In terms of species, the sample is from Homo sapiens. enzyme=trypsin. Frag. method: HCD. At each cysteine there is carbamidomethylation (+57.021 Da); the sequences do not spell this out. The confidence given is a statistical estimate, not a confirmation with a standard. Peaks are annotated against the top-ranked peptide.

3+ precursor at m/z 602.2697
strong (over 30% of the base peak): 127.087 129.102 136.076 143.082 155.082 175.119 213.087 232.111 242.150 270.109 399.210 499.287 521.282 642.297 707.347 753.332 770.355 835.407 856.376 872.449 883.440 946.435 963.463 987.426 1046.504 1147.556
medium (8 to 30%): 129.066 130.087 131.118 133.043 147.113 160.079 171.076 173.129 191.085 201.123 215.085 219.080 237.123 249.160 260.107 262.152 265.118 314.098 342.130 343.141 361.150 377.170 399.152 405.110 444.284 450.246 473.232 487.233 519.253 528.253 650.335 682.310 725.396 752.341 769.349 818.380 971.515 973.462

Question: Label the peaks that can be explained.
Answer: 175.119 y1 +R, 262.152 y2 +S, 399.210 y3 +H, 528.253 y4 +E, 642.297 y5 +N, 770.355 y6 +Q, 883.440 y7 +I, 1046.504 y8 +Y, 1147.556 y9 +T, 155.082 b2 +GP, 270.109 b3 +D, 399.152 b4 +E, 752.341 y6-H2O, 753.332 y6-NH3, 377.170 y6-NH3²⁺, 127.087 a2, 342.130 int(PDE), 405.110 int(DEC), 133.043 immonium C(cam), 136.076 immonium Y

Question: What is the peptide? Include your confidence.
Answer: GPDECVTYIQNEHSR (firm)

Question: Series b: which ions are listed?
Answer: b2, b3 and b4.

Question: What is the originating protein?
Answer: Alpha-N-acetylgalactosaminide alpha-2,6-sialyltransferase 6 (ST6GALNAC6, Q969X2), residues 288 to 302.

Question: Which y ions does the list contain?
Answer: y1, y2, y3, y4, y5, y6, y7, y8 and y9.